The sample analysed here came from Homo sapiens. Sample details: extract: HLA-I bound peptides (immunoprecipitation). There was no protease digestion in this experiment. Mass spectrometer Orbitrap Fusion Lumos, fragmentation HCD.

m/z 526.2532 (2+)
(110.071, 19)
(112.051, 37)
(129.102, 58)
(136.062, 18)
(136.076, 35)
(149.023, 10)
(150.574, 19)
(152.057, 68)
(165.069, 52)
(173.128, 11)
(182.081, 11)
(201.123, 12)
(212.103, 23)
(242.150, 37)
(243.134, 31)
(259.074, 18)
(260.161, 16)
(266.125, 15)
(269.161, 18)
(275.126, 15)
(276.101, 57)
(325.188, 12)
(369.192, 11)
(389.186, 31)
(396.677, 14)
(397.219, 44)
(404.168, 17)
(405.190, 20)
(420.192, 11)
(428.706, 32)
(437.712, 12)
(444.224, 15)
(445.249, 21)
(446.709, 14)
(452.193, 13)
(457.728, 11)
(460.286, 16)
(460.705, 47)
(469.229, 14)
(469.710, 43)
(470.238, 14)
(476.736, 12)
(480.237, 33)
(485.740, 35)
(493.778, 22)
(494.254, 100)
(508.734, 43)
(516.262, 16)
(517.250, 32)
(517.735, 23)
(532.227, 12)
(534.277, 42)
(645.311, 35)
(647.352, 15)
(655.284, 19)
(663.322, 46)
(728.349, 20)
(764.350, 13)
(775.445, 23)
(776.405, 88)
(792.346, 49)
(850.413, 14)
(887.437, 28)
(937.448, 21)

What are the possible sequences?
M(ox)QLEHHQL (0.99)

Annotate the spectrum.
494.254	precursor-64^2+
776.405	y6
276.101	b2
792.346	b6
460.705	b7^2+
663.322	y5
397.219	y3
534.277	y4
242.150	y2-18
645.311	y5-18
517.250	precursor-18^2+
389.186	b3
243.134	y2-17
887.437	y7-17
212.103	b2-64
517.735	precursor-17^2+
728.349	b6-64
110.071	Imm-H
655.284	b5
259.074	b2-17
404.168	internal-EHH
260.161	y2
444.224	y7-17^2+
396.677	b6^2+
764.350	a6
452.193	b7-17^2+
325.188	b3-64
532.227	internal-EHHQ

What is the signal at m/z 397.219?
Assignment for m/z 397.219: y3, i.e. the last 3 residues (HQL), charge 1+.

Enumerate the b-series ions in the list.
b2, b3, b5, b6 and b7.

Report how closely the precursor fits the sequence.
That is an error of +0.2 ppm, since the calculated m/z is 526.2531.